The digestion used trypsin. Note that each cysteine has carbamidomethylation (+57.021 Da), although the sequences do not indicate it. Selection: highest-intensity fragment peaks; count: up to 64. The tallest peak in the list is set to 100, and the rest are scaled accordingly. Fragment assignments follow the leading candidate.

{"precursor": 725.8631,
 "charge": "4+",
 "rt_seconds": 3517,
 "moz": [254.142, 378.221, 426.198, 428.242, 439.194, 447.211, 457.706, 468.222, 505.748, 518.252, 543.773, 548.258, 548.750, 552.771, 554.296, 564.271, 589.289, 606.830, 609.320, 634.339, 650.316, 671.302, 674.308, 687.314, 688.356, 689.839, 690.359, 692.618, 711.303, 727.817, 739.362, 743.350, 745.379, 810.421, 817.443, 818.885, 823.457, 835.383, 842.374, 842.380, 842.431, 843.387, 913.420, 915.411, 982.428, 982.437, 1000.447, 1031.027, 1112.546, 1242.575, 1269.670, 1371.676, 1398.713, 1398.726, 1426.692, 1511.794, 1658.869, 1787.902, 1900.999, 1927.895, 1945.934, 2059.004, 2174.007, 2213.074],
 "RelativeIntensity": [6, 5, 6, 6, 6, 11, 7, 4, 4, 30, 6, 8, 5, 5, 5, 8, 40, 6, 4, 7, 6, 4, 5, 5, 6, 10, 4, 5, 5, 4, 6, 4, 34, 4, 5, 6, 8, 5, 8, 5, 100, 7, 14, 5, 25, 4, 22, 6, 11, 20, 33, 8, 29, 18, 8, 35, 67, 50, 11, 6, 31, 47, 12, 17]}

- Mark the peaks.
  [(447.211, "y4"), (518.252, "y5 +A"), (589.289, "y6 +A"), (688.356, "y7 +V"), (745.379, "y8 +G"), (842.431, "y9 +P"), (606.830, "y12(2+) +KEL"), (1269.670, "y13 +G"), (1398.726, "y14 +E"), (1511.794, "y15 +L"), (1658.869, "y16 +F"), (1787.902, "y17 +E"), (1900.999, "y18 +L"), (634.339, "y18(3+)"), (671.302, "b6"), (842.380, "b9 +GGG"), (913.420, "b10 +A"), (1000.447, "b11 +S"), (1242.575, "b13 +LE"), (1945.934, "b19"), (2059.004, "b20 +L"), (2213.074, "b22 +PG"), (982.437, "b11-18"), (548.258, "b12-18(2+)"), (1927.895, "b19-18")]

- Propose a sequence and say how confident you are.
  MTHISTGGGASLEFLEGKELPGVAAANDK
How sure: very high
Alternative assignments: none found

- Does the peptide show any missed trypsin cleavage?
  Cleavage was missed after K18, for a total of 1.

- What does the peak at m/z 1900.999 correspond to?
  m/z 1900.999 is labelled y18, which refers to the last 18 residues (LEFLEGKELPGVAAANDK), charge 1+.